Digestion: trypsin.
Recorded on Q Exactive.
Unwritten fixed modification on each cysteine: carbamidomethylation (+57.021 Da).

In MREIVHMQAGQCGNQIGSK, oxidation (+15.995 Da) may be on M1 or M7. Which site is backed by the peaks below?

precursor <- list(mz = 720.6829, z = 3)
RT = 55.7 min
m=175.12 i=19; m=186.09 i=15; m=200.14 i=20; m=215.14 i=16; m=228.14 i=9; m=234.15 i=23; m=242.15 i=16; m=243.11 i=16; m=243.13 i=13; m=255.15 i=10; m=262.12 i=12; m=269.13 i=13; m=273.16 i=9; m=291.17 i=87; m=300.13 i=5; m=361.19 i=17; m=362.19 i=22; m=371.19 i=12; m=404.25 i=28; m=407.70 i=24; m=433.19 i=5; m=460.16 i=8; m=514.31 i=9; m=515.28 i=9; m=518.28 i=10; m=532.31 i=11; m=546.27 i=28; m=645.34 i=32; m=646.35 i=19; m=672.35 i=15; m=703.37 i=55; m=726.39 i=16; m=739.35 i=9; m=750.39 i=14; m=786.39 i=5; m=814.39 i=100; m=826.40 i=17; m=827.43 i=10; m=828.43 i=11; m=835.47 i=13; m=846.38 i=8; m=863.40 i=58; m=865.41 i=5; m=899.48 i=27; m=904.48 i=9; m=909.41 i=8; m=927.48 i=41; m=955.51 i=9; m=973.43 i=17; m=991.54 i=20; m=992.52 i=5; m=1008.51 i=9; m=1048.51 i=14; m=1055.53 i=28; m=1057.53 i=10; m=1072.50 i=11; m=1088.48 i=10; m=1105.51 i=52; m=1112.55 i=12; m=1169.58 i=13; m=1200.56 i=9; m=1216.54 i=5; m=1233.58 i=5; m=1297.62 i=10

Modification site M1, peptide M[Oxidation]REIVHMQAGQCGNQIGSK. With the modification on M1 there is a fit to b3 at 433.19, b4 at 546.27 and b5 at 645.34; with it on M7 there is not.

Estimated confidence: 90%
Peak identities: 234.15 y2; 273.16 y3-18; 291.17 y3; 300.13 int GNQ; 404.25 y4; 433.19 b3; 460.16 int QCGN; 514.31 y5-18; 515.28 y5-17; 518.28 a4; 532.31 y5; 546.27 b4; 645.34 b5; 646.35 y6; 703.37 y7; 846.38 y8-17; 863.40 y8; 1112.55 b9; 1169.58 b10; 1297.62 b11